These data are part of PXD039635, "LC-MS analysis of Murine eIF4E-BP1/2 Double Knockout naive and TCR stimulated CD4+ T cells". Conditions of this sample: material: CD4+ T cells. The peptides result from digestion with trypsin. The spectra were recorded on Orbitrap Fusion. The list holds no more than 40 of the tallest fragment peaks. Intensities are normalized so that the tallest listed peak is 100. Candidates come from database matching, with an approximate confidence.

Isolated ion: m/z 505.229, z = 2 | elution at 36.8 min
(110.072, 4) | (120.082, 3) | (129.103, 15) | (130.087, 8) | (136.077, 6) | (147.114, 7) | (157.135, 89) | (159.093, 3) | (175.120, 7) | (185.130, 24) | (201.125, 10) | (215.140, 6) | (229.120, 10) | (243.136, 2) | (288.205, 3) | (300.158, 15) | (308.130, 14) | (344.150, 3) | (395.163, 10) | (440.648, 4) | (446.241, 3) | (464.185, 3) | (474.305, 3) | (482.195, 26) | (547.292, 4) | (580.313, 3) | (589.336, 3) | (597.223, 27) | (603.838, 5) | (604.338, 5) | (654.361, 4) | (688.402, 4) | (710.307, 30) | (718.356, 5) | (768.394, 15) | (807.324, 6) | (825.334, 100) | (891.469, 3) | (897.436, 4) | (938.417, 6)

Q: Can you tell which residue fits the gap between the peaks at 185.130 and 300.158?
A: gap=115.028; residue=aspartate (D); residue mass=115.027

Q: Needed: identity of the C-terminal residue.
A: The residue is lysine (K).

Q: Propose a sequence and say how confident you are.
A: ALDLDSSC[Carboxymethyl]K
P(correct): 0.99

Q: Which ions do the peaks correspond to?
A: y1-H2O = 129.103 | y1-NH3 = 130.087 | y1 = 147.114 | a2 = 157.135 | b2 = 185.130 | internal-LD-CO = 201.125 | internal-LD = 229.120 | b3 = 300.158 | y2 = 308.130 | internal-DLD = 344.150 | y3 = 395.163 | y4-H2O = 464.185 | y4 = 482.195 | y5 = 597.223 | y6 = 710.307 | y7-H2O = 807.324 | y7 = 825.334 | y8 = 938.417

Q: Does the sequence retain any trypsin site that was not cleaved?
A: No site was missed.

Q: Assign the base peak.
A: m/z: 825.334 | Ion: y7 | Description: the last 7 residues (DLDSSCK), charge 1+

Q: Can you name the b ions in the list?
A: b2 and b3.

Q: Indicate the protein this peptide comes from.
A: Stress-induced-phosphoprotein 1 (Stip1, Q60864), residues 454 to 462.